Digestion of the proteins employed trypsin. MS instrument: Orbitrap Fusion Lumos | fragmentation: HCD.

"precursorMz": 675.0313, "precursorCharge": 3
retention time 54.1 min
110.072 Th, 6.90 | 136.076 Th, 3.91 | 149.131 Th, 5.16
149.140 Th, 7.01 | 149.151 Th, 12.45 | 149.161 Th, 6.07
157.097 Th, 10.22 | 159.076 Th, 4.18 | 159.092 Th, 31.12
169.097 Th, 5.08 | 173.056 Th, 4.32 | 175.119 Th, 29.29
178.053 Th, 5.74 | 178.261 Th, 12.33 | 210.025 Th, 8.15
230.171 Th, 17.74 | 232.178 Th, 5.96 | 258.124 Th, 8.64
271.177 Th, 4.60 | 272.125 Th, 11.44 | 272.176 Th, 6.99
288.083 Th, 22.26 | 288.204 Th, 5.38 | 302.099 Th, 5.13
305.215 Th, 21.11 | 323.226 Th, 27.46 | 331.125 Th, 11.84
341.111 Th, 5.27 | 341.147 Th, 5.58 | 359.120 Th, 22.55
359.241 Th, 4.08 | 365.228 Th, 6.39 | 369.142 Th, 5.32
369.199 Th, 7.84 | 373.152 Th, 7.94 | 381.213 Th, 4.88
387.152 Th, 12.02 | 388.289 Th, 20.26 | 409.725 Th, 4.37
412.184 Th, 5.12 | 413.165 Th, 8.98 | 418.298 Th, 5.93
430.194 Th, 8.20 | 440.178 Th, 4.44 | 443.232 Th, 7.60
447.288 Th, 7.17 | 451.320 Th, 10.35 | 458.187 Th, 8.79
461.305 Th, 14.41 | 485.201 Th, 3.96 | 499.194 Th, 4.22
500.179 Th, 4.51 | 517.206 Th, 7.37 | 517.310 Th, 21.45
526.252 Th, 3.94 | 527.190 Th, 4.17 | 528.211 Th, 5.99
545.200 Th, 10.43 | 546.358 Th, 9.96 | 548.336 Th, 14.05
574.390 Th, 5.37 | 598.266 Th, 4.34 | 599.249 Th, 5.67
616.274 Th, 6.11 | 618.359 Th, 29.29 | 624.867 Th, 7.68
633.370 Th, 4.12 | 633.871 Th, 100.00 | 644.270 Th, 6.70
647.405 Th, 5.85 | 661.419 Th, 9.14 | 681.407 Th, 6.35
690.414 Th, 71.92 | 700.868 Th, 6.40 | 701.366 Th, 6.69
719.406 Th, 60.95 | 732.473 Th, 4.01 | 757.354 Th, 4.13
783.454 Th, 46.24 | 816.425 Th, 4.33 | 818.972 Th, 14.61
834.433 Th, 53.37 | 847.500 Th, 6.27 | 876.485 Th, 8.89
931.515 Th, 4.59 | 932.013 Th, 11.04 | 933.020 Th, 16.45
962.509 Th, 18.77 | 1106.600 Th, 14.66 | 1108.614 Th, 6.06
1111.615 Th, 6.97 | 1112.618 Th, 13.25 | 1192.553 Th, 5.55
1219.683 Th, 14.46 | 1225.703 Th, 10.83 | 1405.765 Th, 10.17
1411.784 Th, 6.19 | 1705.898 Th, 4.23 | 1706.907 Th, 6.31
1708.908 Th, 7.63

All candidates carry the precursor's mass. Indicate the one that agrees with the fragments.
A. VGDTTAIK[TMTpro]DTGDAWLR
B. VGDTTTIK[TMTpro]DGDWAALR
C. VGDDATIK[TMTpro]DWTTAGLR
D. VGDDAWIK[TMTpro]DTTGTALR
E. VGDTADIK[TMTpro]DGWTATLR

D - VGDDAWIK[TMTpro]DTTGTALR.

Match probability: 99%
Peak annotations:
- 157.097: b2
- 159.076: internal TG
- 159.092: imm. W
- 173.056: internal GD
- 175.119: y1
- 258.124: internal AW
- 271.177: y2-NH3
- 272.125: b3
- 288.083: internal GDD
- 288.204: y2
- 302.099: internal DDA
- 305.215: intact tag
- 359.120: internal GDDA
- 359.241: y3
- 369.142: b4-H2O
- 373.152: internal DAW
- 387.152: b4
- 430.194: a5
- 440.178: b5-H2O
- 458.187: b5
- 517.310: y5
- 548.336: internal K[TMTpro]D
- 616.274: a6
- 618.359: y6
- 624.867: y9-H2O^2
- 633.871: y9^2
- 644.270: b6
- 661.419: internal IK[TMTpro]D
- 681.407: y10-H2O^2
- 690.414: y10^2
- 719.406: y7
- 732.473: internal WIK[TMTpro]
- 757.354: b7
- 783.454: y11^2
- 816.425: y8-H2O
- 818.972: y12^2
- 834.433: y8
- 847.500: internal WIK[TMTpro]D
- 876.485: y13^2
- 962.509: y15^2